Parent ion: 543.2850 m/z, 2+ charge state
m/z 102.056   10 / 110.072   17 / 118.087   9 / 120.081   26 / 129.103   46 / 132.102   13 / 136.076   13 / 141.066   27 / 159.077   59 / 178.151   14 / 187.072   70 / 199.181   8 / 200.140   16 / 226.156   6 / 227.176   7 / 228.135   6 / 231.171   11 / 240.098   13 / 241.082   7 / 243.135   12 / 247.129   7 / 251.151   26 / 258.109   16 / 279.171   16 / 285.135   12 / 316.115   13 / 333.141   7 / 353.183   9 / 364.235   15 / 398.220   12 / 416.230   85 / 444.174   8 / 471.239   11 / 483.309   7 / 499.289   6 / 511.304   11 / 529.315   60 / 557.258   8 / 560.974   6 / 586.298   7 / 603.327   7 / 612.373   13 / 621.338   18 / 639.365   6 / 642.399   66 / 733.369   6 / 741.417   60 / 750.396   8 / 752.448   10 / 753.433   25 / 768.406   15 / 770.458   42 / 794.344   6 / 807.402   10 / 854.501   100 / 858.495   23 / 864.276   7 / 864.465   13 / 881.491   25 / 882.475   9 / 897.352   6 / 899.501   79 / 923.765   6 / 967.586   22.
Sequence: GEEQLLHFL
Confidence: confident
Modifications: none | Precursor mass error: +0.1 ppm | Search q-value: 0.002 | Observed mass: 1084.555 Da
Identified fragments:
m/z 102.056   10 immonium E / 110.072   17 immonium H / 118.087   9 unknown / 120.081   26 immonium F / 129.103   46 unknown / 132.102   13 y1 / 136.076   13 unknown / 141.066   27 unknown / 159.077   59 a2 / 178.151   14 unknown / 187.072   70 b2 / 199.181   8 internal-LL-CO / 200.140   16 unknown / 226.156   6 unknown / 227.176   7 internal-LL / 228.135   6 unknown / 231.171   11 unknown / 240.098   13 internal-EQ-H2O / 241.082   7 unknown / 243.135   12 unknown / 247.129   7 unknown / 251.151   26 internal-LH / 258.109   16 internal-EQ / 279.171   16 y2 / 285.135   12 internal-HF / 316.115   13 b3 / 333.141   7 unknown / 353.183   9 unknown / 364.235   15 internal-LLH / 398.220   12 y3-H2O / 416.230   85 y3 / 444.174   8 b4 / 471.239   11 unknown / 483.309   7 unknown / 499.289   6 unknown / 511.304   11 y4-H2O / 529.315   60 y4 / 557.258   8 b5 / 560.974   6 unknown / 586.298   7 unknown / 603.327   7 unknown / 612.373   13 unknown / 621.338   18 unknown / 639.365   6 unknown / 642.399   66 y5 / 733.369   6 unknown / 741.417   60 unknown / 750.396   8 unknown / 752.448   10 unknown / 753.433   25 y6-NH3 / 768.406   15 unknown / 770.458   42 y6 / 794.344   6 unknown / 807.402   10 b7 / 854.501   100 unknown / 858.495   23 unknown / 864.276   7 unknown / 864.465   13 unknown / 881.491   25 y7-H2O / 882.475   9 y7-NH3 / 897.352   6 unknown / 899.501   79 y7 / 923.765   6 unknown / 967.586   22 unknown.

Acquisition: Sample origin: Homo sapiens. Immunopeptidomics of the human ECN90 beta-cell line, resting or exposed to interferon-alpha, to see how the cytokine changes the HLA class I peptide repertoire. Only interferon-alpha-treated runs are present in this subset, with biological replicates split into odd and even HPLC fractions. Conditions of this sample: strain: ECN90 beta-cell line; material: pancreatic beta cells; treatment: interferon-alpha; fraction: even HPLC fractions pool. Data were acquired on peptides that had not been treated with a protease. Run on Q Exactive HF.